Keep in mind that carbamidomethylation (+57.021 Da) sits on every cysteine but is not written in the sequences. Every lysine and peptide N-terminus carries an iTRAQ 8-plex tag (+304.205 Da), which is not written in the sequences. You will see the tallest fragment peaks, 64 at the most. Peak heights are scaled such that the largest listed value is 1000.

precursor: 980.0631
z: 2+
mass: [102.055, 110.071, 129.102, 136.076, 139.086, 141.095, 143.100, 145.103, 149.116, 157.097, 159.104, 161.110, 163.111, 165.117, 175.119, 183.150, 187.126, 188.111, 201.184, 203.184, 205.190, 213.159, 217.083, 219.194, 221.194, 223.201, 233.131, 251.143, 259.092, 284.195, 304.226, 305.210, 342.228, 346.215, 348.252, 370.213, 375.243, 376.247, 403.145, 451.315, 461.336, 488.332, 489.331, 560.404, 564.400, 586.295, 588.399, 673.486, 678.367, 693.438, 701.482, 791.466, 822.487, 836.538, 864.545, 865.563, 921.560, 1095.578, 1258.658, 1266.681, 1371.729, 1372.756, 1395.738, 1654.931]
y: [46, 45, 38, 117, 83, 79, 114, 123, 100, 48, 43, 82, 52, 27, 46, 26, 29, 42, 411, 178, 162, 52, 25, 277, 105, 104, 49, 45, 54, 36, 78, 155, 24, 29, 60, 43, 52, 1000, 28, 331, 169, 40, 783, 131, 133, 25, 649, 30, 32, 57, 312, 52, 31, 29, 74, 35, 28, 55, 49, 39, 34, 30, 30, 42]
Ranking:
1) ALVLYGSEEELK	99%
Mods: only the fixed ones | Formula: C75[13C]14H147N19[15N]2O27 | Calculated monoisotopic mass: 1958.1186 Da | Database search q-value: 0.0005 | Organism: Phaeodactylum tricornutum | Order not fixed by the main ion series: S7-E8
Assigned peaks:
- imm(E), 102.055
- imm(Y), 136.076
- internal LV, 213.159
- internal SE, 217.083
- internal EE, 259.092
- whole tag, 305.210
- a1, 348.252
- b1, 376.247
- internal GSEE, 403.145
- y1, 451.315
- a2, 461.336
- b2, 489.331
- a3, 560.404
- y2, 564.400
- b3, 588.399
- a4, 673.486
- y3, 693.438
- b4, 701.482
- y4, 822.487
- b5, 864.545
- b6, 921.560
- y7, 1095.578
- b9, 1266.681
- y9, 1371.729
- b10, 1395.738

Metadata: Origin (species): Phaeodactylum tricornutum. Recorded for this sample: material: cells. Enzyme used for proteolysis: trypsin. The instrument was LTQ Orbitrap Velos.